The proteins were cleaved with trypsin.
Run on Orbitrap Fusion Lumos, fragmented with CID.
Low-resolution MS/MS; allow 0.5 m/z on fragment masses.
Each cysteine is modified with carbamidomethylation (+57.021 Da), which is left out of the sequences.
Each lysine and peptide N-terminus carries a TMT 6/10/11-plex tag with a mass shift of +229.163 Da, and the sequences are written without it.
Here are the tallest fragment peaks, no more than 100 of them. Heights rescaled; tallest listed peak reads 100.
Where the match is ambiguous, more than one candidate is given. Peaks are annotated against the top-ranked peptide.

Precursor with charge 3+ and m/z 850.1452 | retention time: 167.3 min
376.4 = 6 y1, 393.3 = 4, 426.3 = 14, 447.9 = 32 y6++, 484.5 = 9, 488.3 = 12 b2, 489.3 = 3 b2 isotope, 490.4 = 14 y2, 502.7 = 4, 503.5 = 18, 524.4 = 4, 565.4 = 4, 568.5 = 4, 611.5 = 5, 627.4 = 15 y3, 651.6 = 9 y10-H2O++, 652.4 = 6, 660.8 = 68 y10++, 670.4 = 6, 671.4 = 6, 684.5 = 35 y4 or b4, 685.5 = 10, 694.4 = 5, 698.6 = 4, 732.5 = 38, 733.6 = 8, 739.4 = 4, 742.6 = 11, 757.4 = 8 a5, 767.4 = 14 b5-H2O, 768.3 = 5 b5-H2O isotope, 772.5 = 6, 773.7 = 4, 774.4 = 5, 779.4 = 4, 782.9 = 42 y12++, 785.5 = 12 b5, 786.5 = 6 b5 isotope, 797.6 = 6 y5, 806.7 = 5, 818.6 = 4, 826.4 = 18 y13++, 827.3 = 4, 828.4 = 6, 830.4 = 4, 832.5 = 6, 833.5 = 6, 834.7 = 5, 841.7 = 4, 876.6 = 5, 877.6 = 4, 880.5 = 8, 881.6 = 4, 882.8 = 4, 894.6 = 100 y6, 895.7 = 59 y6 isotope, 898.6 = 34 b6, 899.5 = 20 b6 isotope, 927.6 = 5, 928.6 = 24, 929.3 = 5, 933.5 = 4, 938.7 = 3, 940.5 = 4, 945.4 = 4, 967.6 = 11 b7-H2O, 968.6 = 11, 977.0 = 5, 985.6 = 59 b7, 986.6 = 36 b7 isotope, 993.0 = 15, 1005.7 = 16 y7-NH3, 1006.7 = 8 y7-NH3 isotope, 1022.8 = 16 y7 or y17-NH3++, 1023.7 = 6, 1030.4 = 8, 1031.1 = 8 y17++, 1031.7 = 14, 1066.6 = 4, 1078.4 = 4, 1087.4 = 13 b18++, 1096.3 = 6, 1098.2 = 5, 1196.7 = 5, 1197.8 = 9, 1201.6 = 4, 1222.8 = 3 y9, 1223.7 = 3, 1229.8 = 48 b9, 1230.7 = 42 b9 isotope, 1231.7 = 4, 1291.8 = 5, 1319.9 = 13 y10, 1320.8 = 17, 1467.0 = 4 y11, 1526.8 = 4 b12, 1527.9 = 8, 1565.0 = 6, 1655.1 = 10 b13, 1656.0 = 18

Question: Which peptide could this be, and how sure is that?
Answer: EEPVTISPFPSLQPLGHNK - confident

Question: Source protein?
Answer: Synaptojanin-1 (SYNJ1, O43426), residues 1433 to 1451.